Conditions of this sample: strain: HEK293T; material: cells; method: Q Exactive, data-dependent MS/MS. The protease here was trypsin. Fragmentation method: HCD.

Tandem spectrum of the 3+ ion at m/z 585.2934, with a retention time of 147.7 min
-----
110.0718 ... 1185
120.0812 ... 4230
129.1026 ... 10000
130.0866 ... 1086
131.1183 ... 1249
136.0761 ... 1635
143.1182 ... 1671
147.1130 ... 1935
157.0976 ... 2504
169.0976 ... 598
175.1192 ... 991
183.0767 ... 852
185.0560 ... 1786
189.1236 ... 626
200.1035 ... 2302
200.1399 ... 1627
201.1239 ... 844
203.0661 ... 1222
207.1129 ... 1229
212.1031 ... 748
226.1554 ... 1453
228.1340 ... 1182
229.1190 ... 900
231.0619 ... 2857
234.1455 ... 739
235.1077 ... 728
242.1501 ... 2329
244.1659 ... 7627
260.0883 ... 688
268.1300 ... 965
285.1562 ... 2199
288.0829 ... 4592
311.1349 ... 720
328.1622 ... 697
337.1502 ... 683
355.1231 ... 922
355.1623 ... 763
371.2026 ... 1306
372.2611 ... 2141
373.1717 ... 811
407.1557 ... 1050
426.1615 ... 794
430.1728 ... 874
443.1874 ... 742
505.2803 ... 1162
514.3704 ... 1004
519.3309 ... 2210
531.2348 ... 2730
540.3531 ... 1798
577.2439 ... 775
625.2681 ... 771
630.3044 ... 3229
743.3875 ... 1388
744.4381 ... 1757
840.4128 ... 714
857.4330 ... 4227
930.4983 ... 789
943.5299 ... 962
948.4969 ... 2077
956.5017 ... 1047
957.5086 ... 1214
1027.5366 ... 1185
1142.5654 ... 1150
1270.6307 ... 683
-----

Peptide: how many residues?
The peptide has 15 residues.

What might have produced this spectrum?
* [Carbamyl]-LQAQQDAVNIVC[Carbamidomethyl]HSK: 99%

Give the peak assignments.
H immonium 110.0718 | a1 129.1026 | y1-NH3 130.0866 | y1 147.1130 | b1 157.0976 | y2 234.1455 | b2-NH3 268.1300 | b2 285.1562 | internal QAQ 328.1622 | y3 371.2026 | internal AQQD 443.1874 | y4 531.2348 | y5 630.3044 | y6 743.3875 | y7-NH3 840.4128 | y7 857.4330 | y8 956.5017 | y8 13C 957.5086 | y9 1027.5366 | y10 1142.5654 | y11 1270.6307

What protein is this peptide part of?
26S proteasome non-ATPase regulatory subunit 4 (PSMD4, P55036), residues 26 to 40.

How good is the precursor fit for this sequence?
The mass error is +0.4 ppm, as the calculated m/z is 585.2932.

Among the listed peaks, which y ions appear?
y1, y2, y3, y4, y5, y6, y7, y8, y9, y10 and y11.